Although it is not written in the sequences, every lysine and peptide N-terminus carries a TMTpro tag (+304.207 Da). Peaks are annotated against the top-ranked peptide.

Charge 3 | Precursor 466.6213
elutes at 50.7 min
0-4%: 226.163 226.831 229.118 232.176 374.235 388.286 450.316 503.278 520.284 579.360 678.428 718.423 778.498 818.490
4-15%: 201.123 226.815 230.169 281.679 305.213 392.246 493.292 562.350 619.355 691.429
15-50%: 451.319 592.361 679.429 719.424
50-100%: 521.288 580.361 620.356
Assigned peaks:
451.319 → y1
226.163 → y1²⁺
580.361 → y2
679.429 → y3
778.498 → y4
392.246 → b1
521.288 → b2
620.356 → b3
719.424 → b4
818.490 → b5
562.350 → y2-H2O
281.679 → y2-H2O²⁺
503.278 → b2-H2O
493.292 → a2
592.361 → a3
691.429 → a4
201.123 → int(EV-CO)
229.118 → int(EV)
305.213 → whole tag
Peptide candidates:
1) SEVVVEK [0.99]
PTMs: only the fixed ones
Elemental formula: C50[13C]14H110N10[15N]4O19
Matched intensity: 93%
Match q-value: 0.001
Protein: Lipoprotein (Bd2032, Q6MLH8)
Protein positions: 35-41
Precursor neutral mass: 1396.842 Da

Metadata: Sample from Bdellovibrio bacteriovorus HD100. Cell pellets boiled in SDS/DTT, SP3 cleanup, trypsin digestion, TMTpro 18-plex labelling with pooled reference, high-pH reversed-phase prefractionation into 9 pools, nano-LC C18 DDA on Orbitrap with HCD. The sample: strain: HD100 and K-12 MG1655; material: cell pellet; genotype: wild type; medium: Ca/HEPES buffer. The protease used was trypsin. The data come from Orbitrap Fusion Lumos.